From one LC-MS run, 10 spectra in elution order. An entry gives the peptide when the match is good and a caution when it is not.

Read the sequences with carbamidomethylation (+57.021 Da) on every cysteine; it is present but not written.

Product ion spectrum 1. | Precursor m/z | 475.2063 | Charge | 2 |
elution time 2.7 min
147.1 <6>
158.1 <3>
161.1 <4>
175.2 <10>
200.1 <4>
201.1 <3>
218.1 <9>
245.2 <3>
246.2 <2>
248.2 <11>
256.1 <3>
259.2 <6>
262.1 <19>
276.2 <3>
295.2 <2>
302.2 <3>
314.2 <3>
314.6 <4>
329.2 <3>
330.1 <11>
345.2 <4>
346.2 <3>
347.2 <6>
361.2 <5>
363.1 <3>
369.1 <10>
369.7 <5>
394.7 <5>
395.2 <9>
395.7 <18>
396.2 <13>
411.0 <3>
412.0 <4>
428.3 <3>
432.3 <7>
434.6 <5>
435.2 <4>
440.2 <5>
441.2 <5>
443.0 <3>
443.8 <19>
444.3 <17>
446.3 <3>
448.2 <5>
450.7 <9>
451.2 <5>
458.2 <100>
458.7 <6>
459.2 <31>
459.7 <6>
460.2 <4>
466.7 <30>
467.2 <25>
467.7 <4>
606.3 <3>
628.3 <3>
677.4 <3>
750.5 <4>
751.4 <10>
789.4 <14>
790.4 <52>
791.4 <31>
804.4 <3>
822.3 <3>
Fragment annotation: -
Assignment: no reliable match

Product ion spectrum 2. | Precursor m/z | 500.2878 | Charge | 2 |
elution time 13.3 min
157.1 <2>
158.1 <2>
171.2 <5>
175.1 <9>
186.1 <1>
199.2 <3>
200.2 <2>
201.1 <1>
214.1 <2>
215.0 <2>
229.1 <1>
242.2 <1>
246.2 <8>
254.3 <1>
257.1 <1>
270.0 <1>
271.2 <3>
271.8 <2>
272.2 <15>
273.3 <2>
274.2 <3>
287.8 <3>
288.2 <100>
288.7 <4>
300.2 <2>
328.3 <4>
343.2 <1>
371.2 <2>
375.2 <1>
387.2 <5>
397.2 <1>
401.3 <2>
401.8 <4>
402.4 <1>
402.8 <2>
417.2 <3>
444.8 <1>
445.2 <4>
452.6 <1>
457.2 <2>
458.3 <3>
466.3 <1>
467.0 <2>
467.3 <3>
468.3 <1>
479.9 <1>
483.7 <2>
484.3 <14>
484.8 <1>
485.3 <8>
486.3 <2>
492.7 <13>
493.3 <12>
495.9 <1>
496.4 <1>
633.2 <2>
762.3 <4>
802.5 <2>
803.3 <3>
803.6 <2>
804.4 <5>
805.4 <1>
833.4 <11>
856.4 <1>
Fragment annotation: -
Assignment: none found

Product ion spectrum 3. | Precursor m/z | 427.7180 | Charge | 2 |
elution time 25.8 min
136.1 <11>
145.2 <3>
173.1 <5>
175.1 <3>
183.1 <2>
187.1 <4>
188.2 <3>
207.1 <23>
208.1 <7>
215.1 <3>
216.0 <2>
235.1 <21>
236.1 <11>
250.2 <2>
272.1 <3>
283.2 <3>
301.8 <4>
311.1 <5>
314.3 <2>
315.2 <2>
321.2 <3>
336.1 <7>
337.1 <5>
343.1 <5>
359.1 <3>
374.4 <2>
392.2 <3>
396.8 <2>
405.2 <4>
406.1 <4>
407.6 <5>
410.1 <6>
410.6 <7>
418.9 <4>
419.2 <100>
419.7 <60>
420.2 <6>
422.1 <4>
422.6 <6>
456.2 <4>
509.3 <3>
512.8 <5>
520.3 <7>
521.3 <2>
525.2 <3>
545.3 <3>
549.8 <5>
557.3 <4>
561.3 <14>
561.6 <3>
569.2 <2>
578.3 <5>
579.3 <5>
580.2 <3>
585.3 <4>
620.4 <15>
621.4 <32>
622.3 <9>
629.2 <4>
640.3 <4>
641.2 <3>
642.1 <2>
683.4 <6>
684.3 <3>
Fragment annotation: -
Assignment: unknown

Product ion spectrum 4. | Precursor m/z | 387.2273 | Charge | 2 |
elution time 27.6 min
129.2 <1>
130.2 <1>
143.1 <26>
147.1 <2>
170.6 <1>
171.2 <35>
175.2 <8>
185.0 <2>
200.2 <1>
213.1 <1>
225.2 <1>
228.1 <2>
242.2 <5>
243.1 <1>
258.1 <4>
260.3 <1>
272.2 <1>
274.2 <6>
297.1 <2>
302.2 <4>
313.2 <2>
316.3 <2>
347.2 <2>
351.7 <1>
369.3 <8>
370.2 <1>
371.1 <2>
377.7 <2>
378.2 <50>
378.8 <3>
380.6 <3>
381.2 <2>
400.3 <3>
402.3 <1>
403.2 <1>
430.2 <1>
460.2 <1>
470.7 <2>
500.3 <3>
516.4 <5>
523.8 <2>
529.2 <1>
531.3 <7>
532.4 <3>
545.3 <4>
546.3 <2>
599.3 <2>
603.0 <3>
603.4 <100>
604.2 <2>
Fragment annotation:
175.2: y1 +R
274.2: y2 +V
516.4: y4 +EI
603.4: y5 +S
302.2: y5++
171.2: b2 +AV
258.1: b3 +S
500.3: b5 +EI
599.3: b6 +V
143.1: a2
369.3: y3-H2O or b4-H2O
378.2: prec-H2O++
604.2: y5 iso1
Assignment: AVSEIVR [low]; or GLSLEVR [very low]
Another sequence also explains some of the peaks.

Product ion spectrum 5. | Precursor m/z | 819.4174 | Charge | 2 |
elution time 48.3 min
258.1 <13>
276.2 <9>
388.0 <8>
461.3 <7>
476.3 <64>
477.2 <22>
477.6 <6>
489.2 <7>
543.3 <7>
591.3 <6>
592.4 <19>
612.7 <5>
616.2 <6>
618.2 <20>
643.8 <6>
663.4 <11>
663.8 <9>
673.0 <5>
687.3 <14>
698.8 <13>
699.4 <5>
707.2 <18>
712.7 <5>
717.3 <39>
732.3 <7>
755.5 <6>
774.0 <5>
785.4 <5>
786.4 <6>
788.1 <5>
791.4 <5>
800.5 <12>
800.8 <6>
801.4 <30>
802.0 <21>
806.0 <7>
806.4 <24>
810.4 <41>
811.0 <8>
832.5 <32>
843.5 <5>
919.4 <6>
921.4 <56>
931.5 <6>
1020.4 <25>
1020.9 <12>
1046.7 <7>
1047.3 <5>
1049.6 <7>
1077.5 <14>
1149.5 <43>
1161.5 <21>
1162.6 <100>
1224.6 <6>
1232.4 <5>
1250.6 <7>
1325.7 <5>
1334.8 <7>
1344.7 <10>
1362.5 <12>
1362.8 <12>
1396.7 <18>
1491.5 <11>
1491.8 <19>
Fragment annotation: -
Assignment: unknown

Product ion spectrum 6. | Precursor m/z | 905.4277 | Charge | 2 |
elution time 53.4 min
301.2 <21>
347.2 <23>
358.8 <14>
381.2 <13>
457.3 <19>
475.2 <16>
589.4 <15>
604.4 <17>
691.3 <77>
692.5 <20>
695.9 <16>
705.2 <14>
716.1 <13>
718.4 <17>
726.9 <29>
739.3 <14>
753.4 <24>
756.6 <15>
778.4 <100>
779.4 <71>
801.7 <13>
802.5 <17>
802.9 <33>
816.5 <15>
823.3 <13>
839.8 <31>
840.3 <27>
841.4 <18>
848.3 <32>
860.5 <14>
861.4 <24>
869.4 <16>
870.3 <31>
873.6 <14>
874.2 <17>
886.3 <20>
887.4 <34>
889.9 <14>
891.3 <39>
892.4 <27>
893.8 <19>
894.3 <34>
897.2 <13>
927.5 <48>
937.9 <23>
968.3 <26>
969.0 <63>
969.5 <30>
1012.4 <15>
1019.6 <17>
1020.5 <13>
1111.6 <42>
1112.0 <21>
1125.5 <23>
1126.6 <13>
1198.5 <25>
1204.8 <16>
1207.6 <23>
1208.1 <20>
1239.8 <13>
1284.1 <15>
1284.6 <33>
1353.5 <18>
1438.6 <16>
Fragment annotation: -
Assignment: unknown

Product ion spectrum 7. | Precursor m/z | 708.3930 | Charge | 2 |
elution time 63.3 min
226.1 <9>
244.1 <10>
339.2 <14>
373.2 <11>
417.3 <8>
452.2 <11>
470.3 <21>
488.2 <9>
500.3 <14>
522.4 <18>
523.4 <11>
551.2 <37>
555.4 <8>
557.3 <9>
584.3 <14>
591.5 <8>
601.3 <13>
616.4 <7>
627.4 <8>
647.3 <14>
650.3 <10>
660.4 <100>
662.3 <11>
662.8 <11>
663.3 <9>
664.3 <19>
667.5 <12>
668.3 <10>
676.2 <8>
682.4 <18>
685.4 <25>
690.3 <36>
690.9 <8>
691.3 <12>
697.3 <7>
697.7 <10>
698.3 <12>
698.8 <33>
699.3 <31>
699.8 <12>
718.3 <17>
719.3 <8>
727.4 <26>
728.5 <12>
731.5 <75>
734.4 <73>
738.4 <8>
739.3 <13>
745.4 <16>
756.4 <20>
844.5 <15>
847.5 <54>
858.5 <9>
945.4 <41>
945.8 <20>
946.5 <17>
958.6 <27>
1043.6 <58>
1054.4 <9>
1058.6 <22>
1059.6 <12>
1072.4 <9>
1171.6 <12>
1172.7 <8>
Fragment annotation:
417.3: y4
488.2: y5 +A
616.4: y6 +Q
745.4: y7 +E
373.2: y7++
858.5: y8 +L
945.4: y9 +S
1058.6: y10 +I
1171.6: y11 +L
650.3: y12++ +K
244.1: b2 +DK
470.3: b4 +LI
557.3: b5 +S
727.4: y7-H2O
226.1: b2-H2O
339.2: b3-H2O
452.2: b4-H2O
698.8: prec-H2O++
728.5: y7-H2O iso1
1059.6: y10 iso1
1172.7: y11 iso1
Assignment: DKLISLEQAAQAK selected as M+1 [fairly high]; or VTGSLNLAPTSTVR [very low]
Another sequence also explains some of the peaks.
Elemental formula: C61H107N17O21 | Order not shown by the fragments: A10-K13

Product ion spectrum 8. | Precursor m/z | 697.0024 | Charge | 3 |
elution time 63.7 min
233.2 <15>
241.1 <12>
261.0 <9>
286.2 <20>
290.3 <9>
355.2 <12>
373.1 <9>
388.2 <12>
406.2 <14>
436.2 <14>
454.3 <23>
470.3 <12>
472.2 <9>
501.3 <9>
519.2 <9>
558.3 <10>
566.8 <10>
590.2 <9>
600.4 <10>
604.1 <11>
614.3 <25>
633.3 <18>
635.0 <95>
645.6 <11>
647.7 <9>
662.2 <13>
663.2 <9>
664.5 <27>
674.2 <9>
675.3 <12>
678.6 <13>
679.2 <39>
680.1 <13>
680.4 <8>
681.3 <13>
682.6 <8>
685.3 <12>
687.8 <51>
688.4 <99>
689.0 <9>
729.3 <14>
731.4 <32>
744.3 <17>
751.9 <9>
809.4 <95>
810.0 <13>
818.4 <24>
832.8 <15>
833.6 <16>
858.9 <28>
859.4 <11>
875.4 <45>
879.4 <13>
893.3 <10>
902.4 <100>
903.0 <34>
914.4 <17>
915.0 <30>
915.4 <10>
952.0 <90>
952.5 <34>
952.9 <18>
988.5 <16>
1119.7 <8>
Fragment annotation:
751.9: y13++
809.4: y14++ +D
858.9: y15++ +V
902.4: y16++ +S
952.0: y17++ +V
635.0: y17+++
286.2: b3 +SVV
373.1: b4 +S
472.2: b5 +V
645.6: b12++
744.3: b14++ +VV
914.4: b17++ +RPS
355.2: b4-H2O
454.3: b5-H2O
Assignment: SVVSVDDEEEEAVVRPSSR [fairly high]
Elemental formula: C85H141N25O36 | Order not shown by the fragments: S1-V2, D7-A12, R15-S17, S18-R19

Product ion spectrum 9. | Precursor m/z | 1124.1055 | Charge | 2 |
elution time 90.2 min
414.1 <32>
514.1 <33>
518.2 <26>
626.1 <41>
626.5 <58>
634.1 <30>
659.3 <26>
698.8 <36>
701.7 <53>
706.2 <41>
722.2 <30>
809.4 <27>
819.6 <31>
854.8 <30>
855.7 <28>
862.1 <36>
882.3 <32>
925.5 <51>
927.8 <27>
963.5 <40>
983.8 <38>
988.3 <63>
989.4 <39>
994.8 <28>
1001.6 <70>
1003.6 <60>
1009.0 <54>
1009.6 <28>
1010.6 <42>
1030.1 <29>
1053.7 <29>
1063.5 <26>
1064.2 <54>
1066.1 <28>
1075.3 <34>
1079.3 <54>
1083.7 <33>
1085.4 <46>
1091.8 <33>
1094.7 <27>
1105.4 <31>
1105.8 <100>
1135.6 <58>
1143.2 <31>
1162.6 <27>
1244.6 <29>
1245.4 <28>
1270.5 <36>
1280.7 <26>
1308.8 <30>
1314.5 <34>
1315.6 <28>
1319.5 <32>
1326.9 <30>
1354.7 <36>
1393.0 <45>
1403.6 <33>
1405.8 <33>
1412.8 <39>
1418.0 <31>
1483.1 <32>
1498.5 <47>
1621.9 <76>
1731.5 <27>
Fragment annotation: -
Assignment: none found

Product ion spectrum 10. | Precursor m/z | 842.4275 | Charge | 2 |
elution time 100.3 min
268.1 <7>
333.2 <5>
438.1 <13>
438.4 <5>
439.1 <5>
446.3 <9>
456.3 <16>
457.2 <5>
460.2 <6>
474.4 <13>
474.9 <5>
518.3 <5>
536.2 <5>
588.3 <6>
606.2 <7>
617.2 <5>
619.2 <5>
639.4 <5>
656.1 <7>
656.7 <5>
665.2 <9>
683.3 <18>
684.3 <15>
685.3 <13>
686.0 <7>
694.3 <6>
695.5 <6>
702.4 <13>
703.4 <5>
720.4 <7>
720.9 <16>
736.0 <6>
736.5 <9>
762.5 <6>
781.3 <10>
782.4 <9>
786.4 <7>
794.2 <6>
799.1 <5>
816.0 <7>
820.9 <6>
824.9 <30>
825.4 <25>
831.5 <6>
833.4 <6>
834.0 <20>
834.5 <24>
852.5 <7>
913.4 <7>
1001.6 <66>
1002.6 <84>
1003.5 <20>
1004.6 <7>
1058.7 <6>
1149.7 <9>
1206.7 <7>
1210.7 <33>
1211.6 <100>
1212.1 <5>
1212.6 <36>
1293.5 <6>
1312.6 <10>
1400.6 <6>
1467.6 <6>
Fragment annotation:
333.2: y3 +DAK
446.3: y4 +L
694.3: y6 +TF
781.3: y7 +S
852.5: y8 +A
1210.7: y11 +PNF
474.4: b5
268.1: b3-H2O
456.3: b5-H2O
457.2: b5-H2O iso1
Assignment: ITASTPNFASTFLDAK [fairly high]
Elemental formula: C76H118N18O25 | Order not shown by the fragments: I1-T5, P6-F8, T11-F12, D14-K16

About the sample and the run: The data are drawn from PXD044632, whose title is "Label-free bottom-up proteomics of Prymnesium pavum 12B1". Sampled organism(s): Prymnesium parvum. Digestion was done with trypsin. Instrument = Orbitrap Fusion; fragmentation = CID. Expect fragment mass errors of up to 0.5 m/z.